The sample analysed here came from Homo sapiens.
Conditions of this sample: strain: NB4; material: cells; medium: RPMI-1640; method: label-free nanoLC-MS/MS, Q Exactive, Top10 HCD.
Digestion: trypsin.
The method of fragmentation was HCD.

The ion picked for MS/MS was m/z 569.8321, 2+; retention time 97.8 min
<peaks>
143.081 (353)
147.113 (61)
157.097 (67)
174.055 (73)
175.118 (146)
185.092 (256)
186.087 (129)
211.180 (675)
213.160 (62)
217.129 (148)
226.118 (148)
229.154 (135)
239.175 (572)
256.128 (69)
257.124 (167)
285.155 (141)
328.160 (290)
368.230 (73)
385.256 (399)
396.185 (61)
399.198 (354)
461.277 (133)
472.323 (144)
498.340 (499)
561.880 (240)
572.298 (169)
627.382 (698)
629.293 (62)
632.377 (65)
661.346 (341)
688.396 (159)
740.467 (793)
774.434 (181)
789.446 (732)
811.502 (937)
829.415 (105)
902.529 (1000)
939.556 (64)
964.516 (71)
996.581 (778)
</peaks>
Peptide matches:
- [+43.0058]-VGQALELPLR - 99%
Modifications: carbamylation on the N-terminus | Chemical formula: C50H87N15O15 | Precursor error: -0.8 ppm | Backbone bonds with an ion: 8 of 9 | From protein: Nuclear pore membrane glycoprotein 210 (NUP210, Q8TEM1) | Residues: 549-558 | Organism: Homo sapiens | Neutral mass: 1137.650 Da | Residues the ladder does not order: P8-L9
Ions assigned:
y1: 175.118
y3: 385.256
y4: 498.340
y5: 627.382
y6: 740.467
y7: 811.502
y8: 939.556
y9: 996.581
b1: 143.081
b3: 328.160
b4: 399.198
y3-NH3: 368.230
y8-H2O²⁺: 461.277
int GQ: 186.087
int GQA: 257.124